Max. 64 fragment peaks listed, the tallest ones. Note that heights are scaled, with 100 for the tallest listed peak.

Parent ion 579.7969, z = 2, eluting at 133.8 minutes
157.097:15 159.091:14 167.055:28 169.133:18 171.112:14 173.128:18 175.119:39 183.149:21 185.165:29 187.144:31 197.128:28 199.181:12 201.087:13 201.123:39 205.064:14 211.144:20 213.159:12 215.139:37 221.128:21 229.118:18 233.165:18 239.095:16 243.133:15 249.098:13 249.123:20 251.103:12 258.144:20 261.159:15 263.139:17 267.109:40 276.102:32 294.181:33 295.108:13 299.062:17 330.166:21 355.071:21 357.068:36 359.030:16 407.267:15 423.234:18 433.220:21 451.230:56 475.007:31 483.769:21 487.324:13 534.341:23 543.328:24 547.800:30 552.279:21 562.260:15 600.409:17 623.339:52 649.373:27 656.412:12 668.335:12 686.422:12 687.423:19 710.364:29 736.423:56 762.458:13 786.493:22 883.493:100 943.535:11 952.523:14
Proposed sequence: AGM(+15.99)FLSELFK (prob. 0.99)
Molecular formula: C54H83N11O15S
Theoretical neutral mass: 1157.5791 Da
Precursor error: +0.1 ppm
Explained intensity: 21%
Bond coverage: 5 of 9
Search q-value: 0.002
Protein match: DUF505 domain-containing protein (aq_752, O66955)
Protein positions: 507-516
Organism: Aquifex aeolicus
Order taken from the database: A1-M3, S6-E7, F9-K10
Peak annotations:
* 276.10 = b3
* 294.18 = y2
* 407.27 = y3
* 547.80 = parent-CH4SO^2
* 623.34 = y5
* 736.42 = y6
* 883.49 = y7

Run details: The sample originates from Aquifex aeolicus. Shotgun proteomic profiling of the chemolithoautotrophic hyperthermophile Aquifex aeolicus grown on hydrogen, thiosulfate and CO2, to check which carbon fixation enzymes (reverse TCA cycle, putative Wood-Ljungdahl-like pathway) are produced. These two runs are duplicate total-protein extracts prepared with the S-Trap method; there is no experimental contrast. The sample: strain: VF5; material: cells; medium: SME mineral medium with thiosulfate under H2/CO2; time: late exponential phase; extract: total protein extract (5% SDS), S-Trap digestion. The proteins underwent trypsin digestion. The instrument in this experiment was Q Exactive; ions were fragmented by HCD.